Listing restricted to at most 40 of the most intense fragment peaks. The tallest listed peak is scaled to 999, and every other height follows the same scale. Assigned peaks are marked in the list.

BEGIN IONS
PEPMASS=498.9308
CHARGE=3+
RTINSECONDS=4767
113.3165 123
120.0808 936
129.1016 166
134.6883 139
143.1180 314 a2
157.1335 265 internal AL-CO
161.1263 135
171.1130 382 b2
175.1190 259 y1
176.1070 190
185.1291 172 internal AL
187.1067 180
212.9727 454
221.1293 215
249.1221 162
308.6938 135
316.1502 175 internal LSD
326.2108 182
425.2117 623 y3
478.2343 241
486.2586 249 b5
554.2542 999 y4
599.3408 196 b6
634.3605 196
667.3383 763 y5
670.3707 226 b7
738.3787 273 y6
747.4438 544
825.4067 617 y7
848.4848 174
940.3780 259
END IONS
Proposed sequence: VALSDLASALESYR
Assignment confidence: 99%
Mass error: -1.3 ppm; Explained intensity: 55%; Cleavages seen: 9 of 13; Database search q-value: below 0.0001; Observed mass: 1493.771 Da; Order not shown by the fragments: V1-A2, L3-D5, S12-Y13

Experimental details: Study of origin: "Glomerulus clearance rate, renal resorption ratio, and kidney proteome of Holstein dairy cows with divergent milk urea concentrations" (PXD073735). The sample originates from Bos taurus. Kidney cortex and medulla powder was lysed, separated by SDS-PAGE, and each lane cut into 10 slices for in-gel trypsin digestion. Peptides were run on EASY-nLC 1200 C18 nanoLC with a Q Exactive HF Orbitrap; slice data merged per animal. Conditions of this sample: strain: German Holstein; material: kidney cortex and medulla; medium: total mixed ration, 15% crude protein. Digestion: trypsin. MS instrument: Q Exactive HF.